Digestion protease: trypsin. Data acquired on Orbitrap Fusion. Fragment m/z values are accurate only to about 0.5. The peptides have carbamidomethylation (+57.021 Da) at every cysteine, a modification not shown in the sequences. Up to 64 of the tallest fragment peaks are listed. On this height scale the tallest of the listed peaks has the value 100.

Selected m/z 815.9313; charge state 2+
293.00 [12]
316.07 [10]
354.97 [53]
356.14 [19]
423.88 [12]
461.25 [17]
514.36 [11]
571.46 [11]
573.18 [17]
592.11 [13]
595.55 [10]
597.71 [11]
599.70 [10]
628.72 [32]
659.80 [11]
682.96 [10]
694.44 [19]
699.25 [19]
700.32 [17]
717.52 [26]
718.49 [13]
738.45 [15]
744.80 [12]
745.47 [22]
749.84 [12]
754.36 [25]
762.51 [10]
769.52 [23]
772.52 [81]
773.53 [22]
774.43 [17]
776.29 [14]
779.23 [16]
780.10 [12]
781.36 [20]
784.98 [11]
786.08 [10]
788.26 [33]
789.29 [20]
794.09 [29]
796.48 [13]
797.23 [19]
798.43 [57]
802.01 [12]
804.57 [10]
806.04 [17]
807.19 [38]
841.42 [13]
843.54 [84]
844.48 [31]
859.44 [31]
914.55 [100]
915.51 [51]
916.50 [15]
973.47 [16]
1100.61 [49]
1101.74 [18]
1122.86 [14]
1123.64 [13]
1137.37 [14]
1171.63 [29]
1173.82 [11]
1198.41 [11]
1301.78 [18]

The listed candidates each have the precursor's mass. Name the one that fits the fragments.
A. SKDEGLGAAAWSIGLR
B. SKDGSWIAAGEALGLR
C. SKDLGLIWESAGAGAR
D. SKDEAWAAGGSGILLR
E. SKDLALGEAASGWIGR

D; SKDEAWAAGGSGILLR.

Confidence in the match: 99%
Interpreted peaks: 514.36 -> y4 | 571.46 -> y5 | 772.52 -> y8 | 843.54 -> y9 | 914.55 -> y10 | 1100.61 -> y11 | 1171.63 -> y12 | 788.26 -> b7 | 859.44 -> b8 | 973.47 -> b10 | 699.25 -> b6-H2O | 841.42 -> b8-H2O | 807.19 -> p-H2O(2+) | 773.53 -> y8 iso1 | 789.29 -> b7 iso1 | 844.48 -> y9 iso1 | 915.51 -> y10 iso1 | 1101.74 -> y11 iso1